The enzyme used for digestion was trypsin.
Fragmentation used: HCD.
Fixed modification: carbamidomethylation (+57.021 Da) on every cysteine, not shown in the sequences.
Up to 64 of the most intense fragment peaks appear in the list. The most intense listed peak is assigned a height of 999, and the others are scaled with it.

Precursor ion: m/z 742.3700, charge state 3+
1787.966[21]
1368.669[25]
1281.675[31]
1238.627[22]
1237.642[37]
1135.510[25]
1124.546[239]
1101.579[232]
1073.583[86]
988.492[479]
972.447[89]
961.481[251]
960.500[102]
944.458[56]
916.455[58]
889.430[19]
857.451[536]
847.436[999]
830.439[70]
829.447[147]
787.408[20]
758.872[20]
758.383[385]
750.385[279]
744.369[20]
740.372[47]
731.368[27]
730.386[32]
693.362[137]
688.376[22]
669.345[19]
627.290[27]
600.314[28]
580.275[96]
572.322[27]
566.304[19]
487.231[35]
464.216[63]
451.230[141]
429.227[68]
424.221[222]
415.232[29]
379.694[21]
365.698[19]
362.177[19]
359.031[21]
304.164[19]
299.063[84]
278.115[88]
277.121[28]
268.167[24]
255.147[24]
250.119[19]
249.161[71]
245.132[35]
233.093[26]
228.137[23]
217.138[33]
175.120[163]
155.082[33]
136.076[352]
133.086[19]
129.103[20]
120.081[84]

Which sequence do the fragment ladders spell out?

The precursor appears at m/z 742.3700 with charge 3+; its neutral mass is 2224.088 Da.

Here is the y series, read from the C-terminus and starting from water plus a proton (19.018):
y1 175.120: +156.102 = R
y2 304.164: +129.044 = E
y3 451.230: +147.066 = F
y4 580.275: +129.045 = E
y5 693.362: +113.087 = L/I
y6 750.385: +57.023 = G
y7 847.436: +97.051 = P
y8 961.481: +114.045 = N
y9 1124.546: +163.065 = Y
y10 1237.642: +113.096 = L/I
y11 1368.669: +131.027 = M
The gap from the last y ion to the whole peptide (MH+) is 856.43, which corresponds to residues left unassigned

b-ion ladder, read starting at the N-terminus, from a single proton (1.007):
b(n) 487.231: +486.224 = residues left unassigned
b(n) 600.314: +113.083 = L/I
b(n) 758.383: +158.069 = possibly A + S, or G + T
b(n) 857.451: +99.068 = V
b(n) 988.492: +131.041 = M
b(n) 1101.579: +113.087 = L/I

That gives {486.224}L{158.069}VMLYNPGLEFER; these steps do not settle the rest. Mass does not tell L from I, so L stands for either.

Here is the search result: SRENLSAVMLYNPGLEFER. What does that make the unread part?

486.224 = SREN (calculated 486.219)
158.069 = SA (calculated 158.069)
Its calculated mass is 2224.095 Da, and the precursor gives 2224.088.

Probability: 90%
Peak identities:
immonium F 120.081
immonium Y 136.076
PG internal 155.082
y1 175.120
ML-CO internal 217.138
NL internal 228.137
ML internal 245.132
YN-CO internal 250.119
PGL internal 268.167
EF internal 277.121
YN internal 278.115
y2 304.164
b7++ 379.694
y7++ 424.221
b8++ 429.227
y3 451.230
b4 487.231
a5 572.322
y4 580.275
b5 600.314
b6-H2O 669.345
y5 693.362
a7 730.386
b7-H2O 740.372
y6 750.385
b7 758.383
y7 847.436
b8 857.451
y8-NH3 944.458
a9 960.500
y8 961.481
b9 988.492
a10 1073.583
b10 1101.579
y9 1124.546
y10 1237.642
y11 1368.669